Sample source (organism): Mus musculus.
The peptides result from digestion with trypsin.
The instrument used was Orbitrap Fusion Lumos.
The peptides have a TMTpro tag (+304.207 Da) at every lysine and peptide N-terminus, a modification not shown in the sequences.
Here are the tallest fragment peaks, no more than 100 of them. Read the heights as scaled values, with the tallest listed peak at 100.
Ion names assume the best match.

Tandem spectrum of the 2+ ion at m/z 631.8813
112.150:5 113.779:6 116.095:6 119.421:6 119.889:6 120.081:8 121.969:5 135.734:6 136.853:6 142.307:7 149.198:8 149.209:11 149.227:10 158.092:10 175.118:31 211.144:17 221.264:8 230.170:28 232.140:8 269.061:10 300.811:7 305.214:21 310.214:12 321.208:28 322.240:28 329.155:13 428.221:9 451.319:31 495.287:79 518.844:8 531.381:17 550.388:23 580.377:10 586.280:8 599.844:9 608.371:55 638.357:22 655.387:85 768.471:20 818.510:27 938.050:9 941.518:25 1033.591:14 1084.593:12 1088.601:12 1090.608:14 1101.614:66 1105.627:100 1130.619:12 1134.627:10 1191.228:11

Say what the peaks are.
| m/z | ion |
|---|---|
| 175.118 | y1 +R |
| 232.140 | y2 +G |
| 655.387 | y6 |
| 768.471 | y7 +I |
| 495.287 | b1 +W[Trp->Kynurenin] |
| 608.371 | b2 +I |
| 818.510 | b4 +PL |
| 158.092 | y1-NH3 |
| 329.155 | y3-NH3 |
| 428.221 | y4-NH3 |
| 638.357 | y6-NH3 |
| 580.377 | a2 |
| 310.214 | internal PLV |
| 305.214 | whole tag |

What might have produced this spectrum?
* W[Trp->Kynurenin]IPLVNGR: 90%

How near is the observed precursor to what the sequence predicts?
The calculated m/z comes out at 631.8806, for an error of +1.0 ppm.

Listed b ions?
b1, b2 and b4.

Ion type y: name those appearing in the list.
y1, y2, y6 and y7.